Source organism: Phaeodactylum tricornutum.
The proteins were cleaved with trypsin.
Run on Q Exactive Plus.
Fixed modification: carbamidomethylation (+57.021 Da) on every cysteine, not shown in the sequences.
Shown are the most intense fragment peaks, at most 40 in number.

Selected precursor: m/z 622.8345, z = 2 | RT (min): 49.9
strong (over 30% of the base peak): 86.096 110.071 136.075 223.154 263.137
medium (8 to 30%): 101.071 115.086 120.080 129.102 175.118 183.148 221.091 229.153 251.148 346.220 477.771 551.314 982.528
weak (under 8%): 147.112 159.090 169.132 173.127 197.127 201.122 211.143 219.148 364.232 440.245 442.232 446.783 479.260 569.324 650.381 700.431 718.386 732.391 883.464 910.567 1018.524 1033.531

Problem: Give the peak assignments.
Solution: y2 +PF (263.137); b2 +HI (251.148); b3 +I (364.232); b4 +D (479.260); b7 +KEF (883.464); b7^2+ (442.232); b8 +V (982.528); b3-18 (346.220); b6-18 (718.386); a2 (223.154); VP-28 internal (169.132); VP internal (197.127); imm L/I (86.096); imm H (110.071); imm F (120.080)

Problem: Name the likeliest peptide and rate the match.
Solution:
#1 HIIDKEFVPF: 0.90